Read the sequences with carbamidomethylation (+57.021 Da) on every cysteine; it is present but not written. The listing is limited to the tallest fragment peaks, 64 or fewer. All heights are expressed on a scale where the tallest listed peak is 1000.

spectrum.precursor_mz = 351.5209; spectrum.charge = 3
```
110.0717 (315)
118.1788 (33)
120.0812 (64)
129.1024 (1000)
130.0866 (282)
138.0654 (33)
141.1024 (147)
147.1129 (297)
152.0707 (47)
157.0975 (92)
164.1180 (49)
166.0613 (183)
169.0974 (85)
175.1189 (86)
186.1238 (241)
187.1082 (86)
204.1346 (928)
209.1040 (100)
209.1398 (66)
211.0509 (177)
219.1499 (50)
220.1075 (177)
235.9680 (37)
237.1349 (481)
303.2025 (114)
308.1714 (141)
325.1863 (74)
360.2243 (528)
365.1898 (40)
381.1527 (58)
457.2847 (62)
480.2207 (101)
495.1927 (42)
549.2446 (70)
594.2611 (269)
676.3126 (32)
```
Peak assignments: 147.11 = y1 | 204.13 = y2 | 303.20 = y3 | 360.22 = y4 | 237.13 = b2 | 308.17 = b3 | 365.19 = b4 | 480.22 = b5 | 594.26 = b6 | 129.10 = y1-H2O | 130.09 = y1-NH3 | 186.12 = y2-H2O | 187.11 = y2-NH3 | 209.14 = a2 | 157.10 = internal-VG | 209.10 = internal-HA | 381.15 = internal-HAGD | 110.07 = immonium H
Top hit: VHAGDNVGVGK (prob. 0.99)
Mods: none | Formula: C44H73N15O15 | Monoisotopic mass: 1051.5411 Da | Share of listed intensity explained: 78% | Bonds covered: 9 of 10 | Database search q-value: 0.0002 | Taxon: Cupriavidus necator | Neutral mass: 1051.541 Da

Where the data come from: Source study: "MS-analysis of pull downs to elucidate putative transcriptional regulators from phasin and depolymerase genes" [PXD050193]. The material is from Cupriavidus necator H16. Sample details: strain: Re2058/pCB113 (derived from H16); material: promoter pull-down eluate from crude protein extract; medium: mineral salts medium with canola oil and urea; treatment: promoter DNA pull-down. Cleaved with trypsin. MS/MS acquired on Q Exactive HF. The software merged each recognised isotope cluster into one peak at charge 1.